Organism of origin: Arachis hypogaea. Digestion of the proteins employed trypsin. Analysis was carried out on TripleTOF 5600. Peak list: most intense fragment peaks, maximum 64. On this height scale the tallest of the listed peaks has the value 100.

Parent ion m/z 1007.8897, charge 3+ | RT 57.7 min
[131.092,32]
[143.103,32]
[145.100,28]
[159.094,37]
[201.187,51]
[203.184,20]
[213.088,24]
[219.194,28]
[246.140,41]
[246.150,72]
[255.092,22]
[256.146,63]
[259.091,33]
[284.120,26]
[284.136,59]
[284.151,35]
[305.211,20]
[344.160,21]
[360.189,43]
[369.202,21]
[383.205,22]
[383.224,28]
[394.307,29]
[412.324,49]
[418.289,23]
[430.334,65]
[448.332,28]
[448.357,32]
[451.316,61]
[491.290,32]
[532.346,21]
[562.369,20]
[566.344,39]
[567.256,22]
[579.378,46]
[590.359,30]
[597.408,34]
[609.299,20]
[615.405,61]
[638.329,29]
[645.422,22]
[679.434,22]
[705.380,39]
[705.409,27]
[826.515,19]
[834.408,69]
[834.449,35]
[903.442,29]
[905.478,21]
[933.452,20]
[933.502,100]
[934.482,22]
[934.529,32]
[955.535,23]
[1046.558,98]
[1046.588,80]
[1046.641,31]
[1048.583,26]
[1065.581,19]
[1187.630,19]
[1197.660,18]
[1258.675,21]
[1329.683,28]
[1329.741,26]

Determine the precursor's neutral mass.
3020.647 Da, i.e. (m/z − 1.00728) × 3.

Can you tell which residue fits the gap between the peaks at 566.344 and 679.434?
Measured gap 113.090 versus residue mass 113.084: a match to leucine or isoleucine (L/I).

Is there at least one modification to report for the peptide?
Yes. To report: an iTRAQ 8-plex tag on the N-terminus and an iTRAQ 8-plex tag on K20.

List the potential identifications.
[+304.2054]-WVDEVIPDAPWVINQEFLDK[+304.2054] - very high

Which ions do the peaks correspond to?
933.502  b(5)
1046.588  b(6)
451.316  y(1)
566.344  y(2)
705.380  b(3)
159.094  W immonium
491.290  b(1)
590.359  b(2)
1329.683  b(9)
705.409  y(9) 2+
955.535  y(5)
383.205  PWV internal
567.256  PDAPW internal
679.434  y(3)
1258.675  b(8)
305.211  cleaved tag
562.369  a(2)
1065.581  y(6)-H2O
1197.660  y(7)

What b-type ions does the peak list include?
b1, b2, b3, b5, b6, b8 and b9.

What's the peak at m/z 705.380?
The identity of the m/z 705.380 peak is b(3): the first 3 residues (WVD), charge 1+.

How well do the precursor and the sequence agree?
Expected m/z 1007.8776; deviation +12.0 ppm.